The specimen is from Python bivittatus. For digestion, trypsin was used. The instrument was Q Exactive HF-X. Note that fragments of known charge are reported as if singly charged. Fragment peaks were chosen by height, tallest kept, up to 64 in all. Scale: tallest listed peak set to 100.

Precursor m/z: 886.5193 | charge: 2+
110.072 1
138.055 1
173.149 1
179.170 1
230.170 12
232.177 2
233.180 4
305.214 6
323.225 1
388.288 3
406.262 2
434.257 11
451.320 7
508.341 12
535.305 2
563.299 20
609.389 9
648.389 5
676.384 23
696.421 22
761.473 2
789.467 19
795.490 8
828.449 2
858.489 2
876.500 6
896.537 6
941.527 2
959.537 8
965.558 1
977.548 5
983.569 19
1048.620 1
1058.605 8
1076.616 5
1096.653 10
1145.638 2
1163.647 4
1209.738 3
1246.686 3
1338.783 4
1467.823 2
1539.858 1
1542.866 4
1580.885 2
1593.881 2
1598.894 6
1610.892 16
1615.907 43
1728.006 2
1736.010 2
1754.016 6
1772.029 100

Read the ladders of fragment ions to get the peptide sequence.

Given a precursor m/z of 886.5193 and a charge of 2+, the neutral mass equals 1771.024 Da.

For the y series, read from the C-terminus and start from water plus a proton (19.018):
y1 451.320: +432.302 = K(+304.21)
y2 508.341: +57.021 = G
y3 609.389: +101.048 = T
y4 696.421: +87.032 = S
y5 795.490: +99.069 = V
y6 896.537: +101.047 = T
y7 983.569: +87.032 = S
y8 1096.653: +113.084 = L/I
y9 1209.738: +113.085 = L/I
y10 1338.783: +129.045 = E
From the last y ion to the intact peptide (MH+): 433.25 = E with the terminal +304.21

b fragments, read from the N-terminus, starting with one proton (1.007):
b1 434.257: +433.250 = E with the terminal +304.21
b2 563.299: +129.042 = E
b3 676.384: +113.085 = L/I
b4 789.467: +113.083 = L/I
b5 876.500: +87.033 = S
b6 977.548: +101.048 = T
b7 1076.616: +99.068 = V
b8 1163.647: +87.031 = S
Final b -> MH+ less water: 590.37 = an unassigned stretch

Assigned peptide [TMTpro]-EEIISTVSTGK[TMTpro], theoretical mass 1771.022 Da. Note that the steps do not separate L from I.

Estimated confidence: very strong, 99%
What each peak is: y1 (451.320), y2 (508.341), y3 (609.389), y4 (696.421), y5 (795.490), y6 (896.537), y7 (983.569), y8 (1096.653), y9 (1209.738), y10 (1338.783), b1 (434.257), b2 (563.299), b3 (676.384), b4 (789.467), b5 (876.500), b6 (977.548), b7 (1076.616), b8 (1163.647), y7-H2O (965.558), b5-H2O (858.489), b6-H2O (959.537), b7-H2O (1058.605), b8-H2O (1145.638), b9-H2O (1246.686), a1 (406.262), a2 (535.305), a3 (648.389), a4 (761.473), a7 (1048.620), p (1772.029), whole tag (305.214)